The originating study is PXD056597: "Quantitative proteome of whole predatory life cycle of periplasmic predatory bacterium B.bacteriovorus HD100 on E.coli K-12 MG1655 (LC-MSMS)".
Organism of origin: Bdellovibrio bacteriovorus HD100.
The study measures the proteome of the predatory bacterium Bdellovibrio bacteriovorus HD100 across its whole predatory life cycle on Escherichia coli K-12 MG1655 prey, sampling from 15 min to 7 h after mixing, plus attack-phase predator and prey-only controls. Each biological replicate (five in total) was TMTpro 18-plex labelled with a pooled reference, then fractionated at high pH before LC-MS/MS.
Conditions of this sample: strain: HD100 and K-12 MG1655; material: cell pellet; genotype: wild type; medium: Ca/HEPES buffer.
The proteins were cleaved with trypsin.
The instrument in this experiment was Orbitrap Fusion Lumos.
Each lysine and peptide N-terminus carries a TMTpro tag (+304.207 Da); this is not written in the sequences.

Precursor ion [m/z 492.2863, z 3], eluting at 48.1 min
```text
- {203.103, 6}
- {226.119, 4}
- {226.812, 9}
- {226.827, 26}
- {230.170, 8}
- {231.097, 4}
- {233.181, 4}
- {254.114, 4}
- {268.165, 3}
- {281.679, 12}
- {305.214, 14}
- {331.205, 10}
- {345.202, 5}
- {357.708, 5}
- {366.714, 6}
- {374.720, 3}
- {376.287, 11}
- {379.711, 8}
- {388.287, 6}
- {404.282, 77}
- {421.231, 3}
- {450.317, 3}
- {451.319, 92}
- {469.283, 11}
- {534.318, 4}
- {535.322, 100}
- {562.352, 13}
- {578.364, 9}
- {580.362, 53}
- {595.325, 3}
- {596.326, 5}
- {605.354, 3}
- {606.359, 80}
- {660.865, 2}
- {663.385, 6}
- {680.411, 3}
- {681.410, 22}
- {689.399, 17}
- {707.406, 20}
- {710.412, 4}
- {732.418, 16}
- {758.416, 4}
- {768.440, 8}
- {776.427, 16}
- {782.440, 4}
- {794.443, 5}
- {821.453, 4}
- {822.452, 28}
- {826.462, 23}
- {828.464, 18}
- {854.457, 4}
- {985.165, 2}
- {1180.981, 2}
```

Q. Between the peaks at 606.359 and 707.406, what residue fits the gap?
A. The observed gap, 101.047, agrees with the residue mass of threonine (T), 101.048.

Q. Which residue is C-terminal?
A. The residue is lysine (K).

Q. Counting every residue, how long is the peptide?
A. Residues: 8.

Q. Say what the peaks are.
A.
451.32  y1 +K
580.36  y2 +E
681.41  y3 +T
768.44  y4 +S
404.28  b1 +V
535.32  b2 +M
606.36  b3 +A
707.41  b4 +T
794.44  b5 +S
562.35  y2-H2O
281.68  y2-H2O^2
689.40  b4-H2O
776.43  b5-H2O
376.29  a1
578.36  a3
203.10  int. TE-CO
231.10  int. TE
305.21  cleaved tag

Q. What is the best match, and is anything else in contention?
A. VMATSTEK (99%)